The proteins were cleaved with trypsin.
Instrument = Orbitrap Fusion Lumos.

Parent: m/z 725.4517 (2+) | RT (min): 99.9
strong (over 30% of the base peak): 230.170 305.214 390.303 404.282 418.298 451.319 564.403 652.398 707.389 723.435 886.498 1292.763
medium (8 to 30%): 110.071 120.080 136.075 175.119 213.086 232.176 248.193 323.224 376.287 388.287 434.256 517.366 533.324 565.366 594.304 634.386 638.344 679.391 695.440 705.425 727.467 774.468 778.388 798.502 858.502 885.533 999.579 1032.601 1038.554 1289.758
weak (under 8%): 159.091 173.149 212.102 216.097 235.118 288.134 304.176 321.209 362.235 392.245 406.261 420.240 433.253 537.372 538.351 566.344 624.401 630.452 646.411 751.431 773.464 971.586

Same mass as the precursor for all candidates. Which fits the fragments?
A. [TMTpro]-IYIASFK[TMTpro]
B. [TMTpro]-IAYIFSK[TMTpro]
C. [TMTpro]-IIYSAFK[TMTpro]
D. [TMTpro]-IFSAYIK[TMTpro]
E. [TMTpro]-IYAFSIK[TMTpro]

D - [TMTpro]-IFSAYIK[TMTpro]. The counts of b and y ions that match are 4 for A, 7 for B, 4 for C, 12 for D and 8 for E.

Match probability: 0.99
Peaks accounted for:
120.080  F immonium
136.075  Y immonium
305.214  cleaved tag
390.303  a1
418.298  b1
451.319  y1
537.372  a2
564.403  y2
565.366  b2
624.401  a3
634.386  b3-H2O
652.398  b3
695.440  a4
705.425  b4-H2O
723.435  b4
727.467  y3
798.502  y4
858.502  a5
885.533  y5
886.498  b5
971.586  a6
999.579  b6
1032.601  y6